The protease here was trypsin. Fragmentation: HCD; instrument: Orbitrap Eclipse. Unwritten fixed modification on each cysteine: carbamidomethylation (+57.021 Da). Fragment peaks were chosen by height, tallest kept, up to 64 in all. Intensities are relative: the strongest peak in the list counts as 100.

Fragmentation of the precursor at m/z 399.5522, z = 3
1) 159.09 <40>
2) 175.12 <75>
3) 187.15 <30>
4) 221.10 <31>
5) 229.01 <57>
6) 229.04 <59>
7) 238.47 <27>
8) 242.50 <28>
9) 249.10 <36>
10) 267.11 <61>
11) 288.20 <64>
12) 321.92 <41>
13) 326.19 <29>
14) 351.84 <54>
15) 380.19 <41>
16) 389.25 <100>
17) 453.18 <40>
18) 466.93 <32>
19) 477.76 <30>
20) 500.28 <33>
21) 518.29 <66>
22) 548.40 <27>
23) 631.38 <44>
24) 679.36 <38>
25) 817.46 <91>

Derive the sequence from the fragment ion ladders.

Precursor: m/z 399.5522; charge: 3+; neutral mass: 1195.635 Da.

From a start of water plus a proton (19.018), the y ions read from the C-terminal end:
y1 175.12: +156.10 = R
y2 288.20: +113.08 = L/I
y3 389.25: +101.05 = T
y4 518.29: +129.04 = E
y5 631.38: +113.09 = L/I
y6 817.46: +186.08 = W
MH+ - last y ion: 379.18 = a stretch of undetermined residues

b ions, from the N-terminus, starting at a proton (1.007):
b? 380.19: +379.18 = a stretch of undetermined residues
b? 679.36: +299.17 = a gap that fits L/I + W (order open)

Together the steps give <gap 379.18>WLETLR, with each open stretch written as its mass. Any L could be I.

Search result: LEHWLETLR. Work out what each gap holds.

Gap 379.18 -> LEH (379.186)
The whole peptide comes to 1195.635 Da, against 1195.635 measured.

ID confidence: 99%
Peak assignments: 159.09 = imm W | 175.12 = y1 | 249.10 = internal EH-H2O | 267.11 = internal EH | 288.20 = y2 | 380.19 = b3 | 389.25 = y3 | 477.76 = y7++ | 500.28 = y4-H2O | 518.29 = y4 | 631.38 = y5 | 679.36 = b5 | 817.46 = y6